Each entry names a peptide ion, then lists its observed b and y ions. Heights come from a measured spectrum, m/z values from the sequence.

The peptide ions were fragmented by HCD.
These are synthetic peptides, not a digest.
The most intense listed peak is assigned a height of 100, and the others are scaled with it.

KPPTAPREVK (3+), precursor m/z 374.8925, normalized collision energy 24
(147.113, 7) y1
(375.224, 29) y3
(424.255, 14) b4
(449.261, 53) y8^2+
(488.782, 6) b9^2+
(497.788, 100) y9^2+
(628.378, 4) y5
(699.415, 6) y6
(800.462, 4) y7
(897.515, 6) y8

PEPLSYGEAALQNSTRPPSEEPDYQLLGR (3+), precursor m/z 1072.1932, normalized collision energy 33
(175.119, 26) y1
(227.103, 100) b2
(232.140, 5) y2
(324.155, 27) b3
(345.224, 5) y3
(437.239, 17) b4
(458.309, 5) y4
(524.271, 7) b5
(586.367, 4) y5
(749.430, 71) y6
(750.870, 10) y13^2+
(879.444, 7) y15^2+
(922.961, 5) y16^2+
(961.510, 25) y8
(979.982, 15) y17^2+
(1044.011, 18) y18^2+
(1090.553, 9) y9
(1100.553, 23) y19^2+
(1127.535, 7) b21^2+
(1136.072, 26) y20^2+
(1171.590, 28) y21^2+
(1236.112, 11) y22^2+
(1256.616, 14) b12
(1264.622, 53) y23^2+
(1346.154, 27) y24^2+
(1389.670, 39) y25^2+
(1446.212, 9) y26^2+
(1494.739, 20) y27^2+
(1500.733, 18) y13

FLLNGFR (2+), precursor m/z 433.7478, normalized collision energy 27
(175.119, 3) y1
(261.160, 22) b2
(303.672, 1) y5^2+
(322.187, 1) y2
(360.214, 1) y6^2+
(374.244, 1) b3
(379.209, 7) y3
(493.252, 32) y4
(606.336, 100) y5
(719.420, 15) y6

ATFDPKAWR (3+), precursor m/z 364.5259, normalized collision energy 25
(173.092, 13) b2
(175.119, 4) y1
(280.669, 3) y4^2+
(320.160, 1) b3
(329.195, 100) y5^2+
(361.198, 2) y2
(386.709, 3) y6^2+
(432.235, 25) y3
(435.187, 2) b4
(460.243, 13) y7^2+
(510.767, 14) y8^2+
(560.330, 16) y4
(657.383, 18) y5
(772.410, 5) y6

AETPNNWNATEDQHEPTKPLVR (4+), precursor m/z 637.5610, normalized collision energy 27
(175.119, 4) y1
(201.087, 54) b2
(242.666, 7) y4^2+
(302.135, 19) b3
(405.763, 4) y7^2+
(483.588, 3) y12^3+
(484.324, 10) y4
(517.271, 11) y13^3+
(538.814, 5) y9^2+
(540.950, 5) y14^3+
(602.844, 7) y10^2+
(627.273, 4) b6
(640.990, 5) y16^3+
(660.357, 15) y11^2+
(679.005, 3) y17^3+
(717.019, 6) y18^3+
(724.878, 21) y12^2+
(749.370, 100) y19^3+
(775.402, 37) y13^2+
(783.052, 48) y20^3+
(810.520, 15) y7
(810.921, 29) y14^2+
(813.353, 3) b7
(867.942, 24) y15^2+
(939.562, 3) y8
(960.982, 6) y16^2+
(1018.003, 6) y17^2+
(1075.025, 2) y18^2+

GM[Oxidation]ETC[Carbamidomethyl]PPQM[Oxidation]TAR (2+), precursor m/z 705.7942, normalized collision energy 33
(175.119, 8) y1
(205.064, 20) b2
(334.107, 10) b3
(347.204, 5) y3
(408.705, 16) y7^2+
(435.154, 13) b4
(488.721, 9) y8^2+
(494.239, 6) y4
(595.185, 6) b5
(719.350, 14) y6
(816.403, 100) y7
(976.434, 26) y8
(1077.482, 10) y9
(1206.524, 12) y10

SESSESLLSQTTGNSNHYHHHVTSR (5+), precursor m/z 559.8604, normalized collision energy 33
(175.119, 13) y1
(217.082, 72) b2
(262.151, 4) y2
(300.167, 22) y5^2+
(304.114, 27) b3
(363.199, 23) y3
(368.696, 35) y6^2+
(391.146, 14) b4
(437.226, 13) y7^2+
(462.267, 32) y4
(496.900, 9) y12^3+
(515.907, 37) y13^3+
(518.757, 14) y8^2+
(549.589, 76) y14^3+
(583.272, 69) y15^3+
(587.287, 19) y9^2+
(599.326, 45) y5
(607.221, 12) b6
(625.958, 11) y16^3+
(644.308, 14) y10^2+
(654.969, 30) y17^3+
(687.824, 31) y11^2+
(720.305, 24) b7
(736.385, 31) y6
(744.846, 13) y12^2+
(773.356, 85) y13^2+
(823.880, 83) y14^2+
(873.444, 24) y7
(874.392, 100) b24^3+
(874.404, 100) y15^2+
(981.949, 11) y17^2+
(1036.507, 12) y8

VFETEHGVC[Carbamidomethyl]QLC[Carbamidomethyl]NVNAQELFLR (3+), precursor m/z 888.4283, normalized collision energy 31
(175.119, 19) y1
(247.144, 18) b2
(288.203, 12) y2
(376.187, 5) b3
(435.271, 17) y3
(450.217, 2) b8^2+
(530.232, 5) b9^2+
(548.355, 17) y4
(594.261, 11) b10^2+
(606.277, 2) b5
(650.803, 6) b11^2+
(677.398, 23) y5
(730.818, 2) b12^2+
(743.336, 8) b6
(787.840, 3) b13^2+
(800.357, 14) b7
(805.457, 27) y6
(837.374, 9) b14^2+
(876.494, 34) y7
(899.426, 26) b8
(929.914, 1) b16^2+
(990.537, 100) y8
(1058.465, 2) b18^2+
(1059.456, 15) b9
(1089.605, 20) y9
(1187.515, 31) b10
(1188.541, 15) b20^2+
(1203.648, 26) y10
(1282.605, 2) y21^2+
(1300.599, 20) b11
(1363.679, 22) y11
(1460.630, 5) b12
(1476.763, 3) y12
(1574.673, 5) b13
(1673.741, 2) b14

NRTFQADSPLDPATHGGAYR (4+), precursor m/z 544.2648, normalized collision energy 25
(175.119, 4) y1
(271.151, 6) b2
(324.167, 21) b5^2+
(330.664, 3) y6^2+
(359.685, 10) b6^2+
(372.199, 6) b3
(381.188, 2) y7^2+
(409.219, 5) y3
(416.707, 3) y8^2+
(417.199, 13) b7^2+
(418.879, 71) y12^3+
(447.890, 20) y13^3+
(460.715, 17) b8^2+
(465.233, 65) y9^2+
(466.241, 12) y4
(486.232, 8) y14^3+
(519.267, 30) b4
(522.747, 43) y10^2+
(523.262, 34) y5
(551.266, 3) b15^3+
(579.289, 35) y11^2+
(623.297, 4) b11^2+
(627.815, 100) y12^2+
(647.326, 35) b5
(660.321, 9) y6
(671.331, 43) y13^2+
(671.823, 32) b12^2+
(687.336, 6) y19^3+
(718.363, 16) b6
(728.844, 20) y14^2+
(761.369, 4) y7
(764.363, 15) y15^2+
(832.406, 4) y8
(833.390, 18) b7
(920.422, 17) b8
(929.459, 16) y9
(1044.486, 4) y10

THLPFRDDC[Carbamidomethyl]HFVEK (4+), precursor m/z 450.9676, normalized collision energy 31
(147.113, 37) y1
(239.114, 100) b2
(261.650, 5) y4^2+
(276.155, 25) y2
(330.179, 8) y5^2+
(352.198, 42) b3
(375.224, 26) y3
(376.714, 1) b6^2+
(410.195, 37) y6^2+
(427.193, 14) b10^3+
(434.227, 2) b7^2+
(449.251, 1) b4
(467.708, 3) y7^2+
(476.216, 11) b11^3+
(483.891, 61) y11^3+
(491.741, 12) b8^2+
(509.238, 4) b12^3+
(521.586, 25) y12^3+
(522.292, 32) y4
(525.221, 4) y8^2+
(552.253, 5) b13^3+
(567.272, 6) y13^3+
(571.756, 10) b9^2+
(603.272, 2) y9^2+
(640.285, 22) b10^2+
(659.351, 5) y5
(676.806, 11) y10^2+
(713.820, 4) b11^2+
(725.333, 44) y11^2+
(781.875, 2) y12^2+
(819.382, 1) y6
(982.474, 2) b8
(1142.505, 4) b9

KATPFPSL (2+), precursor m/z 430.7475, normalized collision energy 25
(132.102, 26) y1
(200.139, 5) b2
(219.134, 11) y2
(273.158, 2) b5^2+
(301.187, 16) b3
(316.187, 74) y3
(321.684, 11) b6^2+
(365.200, 9) b7^2+
(398.240, 5) b4
(463.255, 3) y4
(545.308, 100) b5
(560.308, 9) y5
(642.361, 4) b6
(661.356, 2) y6
(729.393, 32) b7

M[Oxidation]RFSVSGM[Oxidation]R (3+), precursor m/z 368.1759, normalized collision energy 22
(161.581, 1) y2^2+
(175.119, 3) y1
(190.092, 2) y3^2+
(226.110, 1) b3^2+
(233.608, 23) y4^2+
(269.626, 9) b4^2+
(283.142, 2) y5^2+
(304.144, 3) b2
(319.160, 1) b5^2+
(322.154, 5) y2
(362.676, 4) b6^2+
(379.176, 29) y3
(451.212, 9) b3
(466.208, 100) y4
(478.243, 1) y8^2+
(538.244, 58) b4
(565.276, 5) y5
(637.313, 19) b5
(652.308, 1) y6
(724.345, 1) b6

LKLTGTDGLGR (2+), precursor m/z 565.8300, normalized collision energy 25
(175.119, 2) y1
(232.140, 2) y2
(242.186, 62) b2
(345.224, 1) y3
(355.270, 22) b3
(388.698, 1) y8^2+
(402.246, 14) y4
(445.241, 3) y9^2+
(456.318, 7) b4
(509.288, 44) y10^2+
(513.340, 2) b5
(517.273, 4) y5
(614.387, 1) b6
(618.321, 6) y6
(675.342, 30) y7
(729.414, 5) b7
(776.390, 58) y8
(786.436, 1) b8
(889.474, 100) y9
(899.520, 1) b9
(956.541, 1) b10
(1017.569, 1) y10

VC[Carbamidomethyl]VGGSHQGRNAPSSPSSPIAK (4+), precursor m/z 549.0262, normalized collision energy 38
(147.113, 56) y1
(214.647, 2) y4^2+
(218.150, 100) y2
(260.106, 100) b2
(331.234, 6) y3
(350.205, 40) y7^2+
(359.175, 4) b3
(408.528, 2) b12^3+
(428.287, 66) y4
(485.764, 12) y10^2+
(515.319, 23) y5
(545.285, 9) y16^3+
(560.250, 11) b6
(560.262, 11) b17^3+
(574.296, 4) y17^3+
(576.770, 6) b11^2+
(593.303, 4) y18^3+
(602.351, 34) y6
(612.310, 51) y19^3+
(645.333, 25) y20^3+
(660.815, 6) b13^2+
(684.865, 26) y14^2+
(697.309, 12) b7
(698.676, 12) y21^3+
(699.404, 68) y7
(704.331, 39) b14^2+
(747.847, 8) b15^2+
(748.894, 29) y15^2+
(786.436, 18) y8
(817.424, 10) y16^2+
(825.367, 22) b8
(860.940, 8) y17^2+
(873.468, 14) y9
(889.451, 9) y18^2+
(917.961, 39) y19^2+
(970.520, 23) y10
(1407.655, 3) b14